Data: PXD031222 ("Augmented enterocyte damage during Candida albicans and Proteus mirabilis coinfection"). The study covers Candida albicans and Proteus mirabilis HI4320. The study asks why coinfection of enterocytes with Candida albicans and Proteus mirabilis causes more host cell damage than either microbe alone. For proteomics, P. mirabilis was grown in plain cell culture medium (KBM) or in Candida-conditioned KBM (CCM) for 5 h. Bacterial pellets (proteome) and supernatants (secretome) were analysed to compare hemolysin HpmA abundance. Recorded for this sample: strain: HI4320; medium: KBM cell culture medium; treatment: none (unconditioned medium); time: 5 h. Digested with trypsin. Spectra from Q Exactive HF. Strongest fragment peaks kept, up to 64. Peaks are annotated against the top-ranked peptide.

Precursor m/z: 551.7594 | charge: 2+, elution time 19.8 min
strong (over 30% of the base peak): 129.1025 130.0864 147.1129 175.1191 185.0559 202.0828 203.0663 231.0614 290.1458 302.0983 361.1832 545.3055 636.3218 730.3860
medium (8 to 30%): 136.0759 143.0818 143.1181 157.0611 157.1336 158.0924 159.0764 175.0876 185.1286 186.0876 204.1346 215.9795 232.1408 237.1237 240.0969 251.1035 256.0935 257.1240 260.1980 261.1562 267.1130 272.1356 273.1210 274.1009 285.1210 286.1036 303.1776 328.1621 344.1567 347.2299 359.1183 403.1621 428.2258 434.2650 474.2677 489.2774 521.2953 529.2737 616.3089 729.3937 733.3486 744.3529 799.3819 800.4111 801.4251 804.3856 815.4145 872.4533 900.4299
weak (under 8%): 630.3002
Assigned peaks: y1 +R 175.1191, y2 +N[Deamidated] 290.1458, y3 +A 361.1832, y4 +I 474.2677, y5 +A 545.3055, y7 +GQ 730.3860, y8 +A 801.4251, y9 +A 872.4533, b2 +DD 231.0614, b3 +A 302.0983, y1-17 158.0924, y2-18 272.1356, y2-17 273.1210, y3-17 344.1567, a2 203.0663, a3 274.1009, AA internal 143.0818, AI-28 internal 157.1336, AI internal 185.1286, GQ internal 186.0876, AGQ internal 257.1240, AAGQ internal 328.1621
Proposed peptides:
* DDAAGQAIAN[Deamidated]R, secure, 99%
Mods: deamidation on N10; Elemental formula: C43H71N15O19; Calculated monoisotopic mass: 1101.5051 Da; Explained intensity: 47%; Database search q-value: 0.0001; Neutral mass: 1101.504 Da; Residues whose order the peaks leave open: G5-Q6